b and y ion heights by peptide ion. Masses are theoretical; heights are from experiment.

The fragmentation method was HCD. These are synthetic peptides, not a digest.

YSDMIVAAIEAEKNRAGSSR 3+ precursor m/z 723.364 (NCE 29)
{251.103, 0.07} (b2)
{366.130, 0.22} (b3)
{438.244, 0.02} (y8(2+))
{497.170, 0.08} (b4)
{538.284, 0.04} (y10(2+))
{602.805, 0.05} (y11(2+))
{610.254, 0.07} (b5)
{659.347, 0.11} (y12(2+))
{694.866, 0.25} (y13(2+))
{709.323, 0.02} (b6)
{730.384, 0.57} (y14(2+))
{779.918, 1.00} (y15(2+))
{836.460, 0.41} (y16(2+))
{901.981, 0.16} (y17(2+))
{959.494, 0.33} (y18(2+))
{1003.010, 0.22} (y19(2+))

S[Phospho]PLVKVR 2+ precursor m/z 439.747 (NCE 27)
{175.119, 0.07} (y1)
{265.058, 0.02} (b2)
{274.187, 0.05} (y2)
{307.721, 0.08} (y5(2+))
{356.247, 0.65} (y6(2+))
{378.142, 0.07} (b3)
{402.282, 0.23} (y3)
{477.211, 0.01} (b4)
{501.351, 1.00} (y4)
{614.435, 0.19} (y5)
{711.488, 0.05} (y6)

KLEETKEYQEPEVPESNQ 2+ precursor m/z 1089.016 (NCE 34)
{147.076, 0.16} (y1)
{242.186, 0.02} (b2)
{261.119, 0.11} (y2)
{348.151, 0.16} (y3)
{371.229, 0.03} (b3)
{477.194, 0.02} (y4)
{500.271, 0.04} (b4)
{574.247, 1.00} (y5)
{601.319, 0.05} (b5)
{639.814, 0.02} (b10(2+))
{673.315, 0.07} (y6)
{688.341, 0.03} (b11(2+))
{729.414, 0.09} (b6)
{752.862, 0.05} (b12(2+))
{802.396, 0.02} (b13(2+))
{858.457, 0.06} (b7)
{899.411, 0.08} (y8)
{1021.520, 0.06} (b8)
{1149.579, 0.07} (b9)
{1278.621, 0.14} (b10)
{1504.717, 0.02} (b12)
{1603.785, 0.01} (b13)

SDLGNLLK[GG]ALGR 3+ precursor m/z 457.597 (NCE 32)
{175.119, 0.10} (y1)
{203.066, 0.35} (b2)
{232.140, 0.41} (y2)
{316.150, 0.05} (b3)
{329.703, 0.26} (y5(2+))
{345.224, 0.40} (y3)
{386.245, 0.14} (y6(2+))
{416.262, 1.00} (y4)
{442.787, 0.07} (y7(2+))
{487.215, 0.09} (b5)
{499.809, 0.10} (y8(2+))
{528.320, 0.08} (y9(2+))
{584.862, 0.05} (y10(2+))
{600.299, 0.06} (b6)
{658.399, 0.85} (y5)
{771.484, 0.51} (y6)
{884.568, 0.15} (y7)
{1055.632, 0.13} (y9)

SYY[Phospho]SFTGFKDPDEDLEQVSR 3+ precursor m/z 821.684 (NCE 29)
{175.119, 0.10} (y1)
{251.103, 0.39} (b2)
{262.151, 0.07} (y2)
{361.219, 0.08} (y3)
{489.278, 0.16} (y4)
{494.132, 0.44} (b3)
{581.164, 0.10} (b4)
{594.281, 0.27} (y10(2+))
{618.321, 0.47} (y5)
{715.842, 0.39} (y12(2+))
{731.405, 0.39} (y6)
{789.376, 0.10} (y13(2+))
{817.886, 0.49} (y14(2+))
{846.432, 0.14} (y7)
{868.410, 0.65} (y15(2+))
{941.945, 0.25} (y16(2+))
{985.461, 0.60} (y17(2+))
{1106.975, 1.00} (y18(2+))
{1187.554, 0.69} (y10)
{1276.492, 0.27} (b10)
{1302.581, 0.32} (y11)

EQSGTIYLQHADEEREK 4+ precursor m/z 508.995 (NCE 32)
{147.113, 0.04} (y1)
{258.108, 0.05} (b2)
{281.153, 0.03} (y4(2+))
{345.674, 0.03} (y5(2+))
{418.874, 0.01} (y10(3+))
{432.257, 0.03} (y3)
{438.707, 0.04} (y7(2+))
{473.228, 0.08} (y11(3+))
{503.210, 0.03} (b5)
{507.236, 0.34} (y8(2+))
{510.923, 0.03} (y12(3+))
{561.299, 0.07} (y4)
{571.265, 0.16} (y9(2+))
{627.807, 0.40} (y10(2+))
{690.342, 0.10} (y5)
{709.339, 1.00} (y11(2+))
{765.881, 0.23} (y12(2+))
{805.369, 0.12} (y6)
{816.405, 0.04} (y13(2+))
{844.916, 0.03} (y14(2+))
{876.406, 0.24} (y7)
{1013.465, 0.18} (y8)
{1141.523, 0.03} (y9)

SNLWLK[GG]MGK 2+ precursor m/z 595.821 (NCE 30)
{147.113, 0.08} (y1)
{202.082, 1.00} (b2)
{204.134, 0.13} (y2)
{315.166, 0.38} (b3)
{335.175, 0.24} (y3)
{438.742, 0.04} (y6(2+))
{495.284, 0.07} (y7(2+))
{501.246, 0.12} (b4)
{577.313, 0.39} (y4)
{614.330, 0.04} (b5)
{690.397, 0.69} (y5)
{856.468, 0.03} (b6)
{876.476, 0.72} (y6)
{989.560, 0.27} (y7)

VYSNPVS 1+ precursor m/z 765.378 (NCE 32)
{205.118, 0.04} (y2)
{263.139, 0.38} (b2)
{302.171, 1.00} (y3)
{350.171, 0.08} (b3)
{416.214, 0.10} (y4)
{464.214, 0.15} (b4)
{561.267, 0.09} (b5)

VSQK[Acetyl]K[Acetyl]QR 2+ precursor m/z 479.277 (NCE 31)
{175.119, 0.62} (y1)
{187.108, 0.18} (b2)
{303.178, 0.43} (y2)
{386.227, 0.18} (y5(2+))
{429.743, 0.41} (y6(2+))
{473.283, 0.69} (y3)
{643.389, 1.00} (y4)
{771.447, 0.57} (y5)
{858.479, 0.63} (y6)

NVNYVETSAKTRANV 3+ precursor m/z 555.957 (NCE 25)
{214.119, 0.15} (b2)
{328.162, 0.02} (b3)
{474.267, 0.02} (y9(2+))
{538.788, 0.06} (y10(2+))
{588.323, 0.12} (y11(2+))
{669.854, 0.18} (y12(2+))
{717.870, 0.02} (b13(2+))
{726.876, 1.00} (y13(2+))
{776.410, 0.04} (y14(2+))
{1076.569, 0.01} (y10)

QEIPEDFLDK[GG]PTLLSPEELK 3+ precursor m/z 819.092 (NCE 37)
{147.113, 0.18} (y1)
{258.108, 0.85} (b2)
{260.197, 0.21} (y2)
{371.193, 0.35} (b3)
{389.239, 0.18} (y3)
{518.282, 0.07} (y4)
{615.335, 1.00} (y5)
{702.367, 0.86} (y6)
{815.451, 0.47} (y7)
{859.383, 0.11} (b7)
{928.535, 0.23} (y8)
{1029.583, 0.21} (y9)
{1126.635, 0.95} (y10)
{1368.773, 0.07} (y11)
{1483.800, 0.08} (y12)